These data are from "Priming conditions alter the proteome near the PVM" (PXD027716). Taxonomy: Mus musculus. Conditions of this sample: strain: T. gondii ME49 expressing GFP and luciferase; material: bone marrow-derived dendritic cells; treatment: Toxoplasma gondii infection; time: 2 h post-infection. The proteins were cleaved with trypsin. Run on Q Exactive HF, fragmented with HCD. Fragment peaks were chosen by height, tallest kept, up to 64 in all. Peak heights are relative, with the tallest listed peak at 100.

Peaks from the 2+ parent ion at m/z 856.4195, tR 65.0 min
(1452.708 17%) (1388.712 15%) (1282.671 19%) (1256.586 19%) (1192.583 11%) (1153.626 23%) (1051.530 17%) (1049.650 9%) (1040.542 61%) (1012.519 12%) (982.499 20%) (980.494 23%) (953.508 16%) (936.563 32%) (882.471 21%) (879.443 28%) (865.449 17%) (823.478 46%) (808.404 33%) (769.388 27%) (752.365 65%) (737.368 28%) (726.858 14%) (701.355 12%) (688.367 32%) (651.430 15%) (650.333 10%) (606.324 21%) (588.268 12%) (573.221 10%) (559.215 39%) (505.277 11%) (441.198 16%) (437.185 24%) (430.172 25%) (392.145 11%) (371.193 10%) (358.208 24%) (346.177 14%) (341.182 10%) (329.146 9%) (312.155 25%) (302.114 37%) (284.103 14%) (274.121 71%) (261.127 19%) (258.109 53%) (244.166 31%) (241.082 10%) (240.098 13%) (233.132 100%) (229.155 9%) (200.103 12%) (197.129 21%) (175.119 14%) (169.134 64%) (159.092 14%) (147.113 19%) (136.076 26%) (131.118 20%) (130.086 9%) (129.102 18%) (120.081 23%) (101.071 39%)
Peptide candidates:
  DWQEISALYTFNPK (99%)
Molecular formula: C80H114N18O24; Calculated monoisotopic mass: 1710.8253 Da; Precursor error: -0.5 ppm; Intensity explained: 49%; Cleavages seen: 12 of 13; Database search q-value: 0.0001; Organism: Mus musculus; Stretches of unproven order: D1-W2
Annotated peaks:
mz,ion
101.071,Q immonium
120.081,F immonium
129.102,y1-18
130.086,y1-17
136.076,Y immonium
147.113,y1
159.092,W immonium
240.098,internal QE-18
244.166,y2
258.109,internal QE
274.121,a2
284.103,b2-18
302.114,b2
341.182,y3-17
358.208,y3
371.193,internal QEI
430.172,b3
505.277,y4
559.215,b4
606.324,y5
752.365,y6-17
769.388,y6
865.449,y7-17
882.471,y7
953.508,y8
1040.542,y9
1153.626,y10
1282.671,y11
Likely also present: LC[+57.0215]YVALDFEQEM[+15.9949]ATAASSSSLEK (3+, m/z 856.06): b3 437.185, y6 650.333, y7 737.368, y8 808.404, y9 879.443, y10 980.494, y11 1051.530